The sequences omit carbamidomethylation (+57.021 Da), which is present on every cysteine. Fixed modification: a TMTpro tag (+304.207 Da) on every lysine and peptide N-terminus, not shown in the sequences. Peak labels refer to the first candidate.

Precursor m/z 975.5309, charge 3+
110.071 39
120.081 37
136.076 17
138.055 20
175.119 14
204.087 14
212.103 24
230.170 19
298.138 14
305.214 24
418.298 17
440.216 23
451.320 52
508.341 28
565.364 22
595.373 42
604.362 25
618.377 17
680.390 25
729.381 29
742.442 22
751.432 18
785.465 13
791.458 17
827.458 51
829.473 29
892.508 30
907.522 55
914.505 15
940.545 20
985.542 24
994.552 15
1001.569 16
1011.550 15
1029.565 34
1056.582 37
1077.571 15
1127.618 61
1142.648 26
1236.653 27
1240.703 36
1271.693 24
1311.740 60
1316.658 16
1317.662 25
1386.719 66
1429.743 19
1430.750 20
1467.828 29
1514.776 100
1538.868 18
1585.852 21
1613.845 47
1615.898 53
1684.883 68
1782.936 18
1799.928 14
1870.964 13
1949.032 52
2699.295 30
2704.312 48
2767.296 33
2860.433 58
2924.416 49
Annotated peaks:
y1+: 175.119
y7+: 785.465
y8+: 914.505
y9+: 985.542
y10+: 1056.582
y11+: 1127.618
y12+: 1240.703
y13+: 1311.740
y15+: 1467.828
y16+: 1538.868
y18+: 1782.936
b5+: 791.458
b6+: 892.508
b7+: 1029.565
b8+: 1142.648
b9+: 1271.693
b10+: 1386.719
b11++: 729.381
b12+: 1514.776
b13+: 1613.845
b14+: 1684.883
b7-H2O+: 1011.550
a7+: 1001.569
a13+: 1585.852
imm. H: 110.071
cleaved tag: 305.214
Candidate: TSVAQTHLEDAGVAIAAAEAAVQQLR
Estimated confidence: 99%
Other possibilities: none close
Mods: only the fixed ones
Precursor mass error: +0.7 ppm
Bonds covered: 16 of 25
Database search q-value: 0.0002
Taxon: Rattus norvegicus

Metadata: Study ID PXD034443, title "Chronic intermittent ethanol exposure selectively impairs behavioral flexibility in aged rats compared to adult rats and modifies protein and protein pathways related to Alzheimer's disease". The sample originates from Rattus norvegicus. The sample: material: hippocampus; time: young adult (8 weeks old at start); tmt mix: ethanol gavage and water gavage rats; fraction: 24. Peptides were produced with trypsin as the protease. Mass spectrometer used: Q Exactive HF.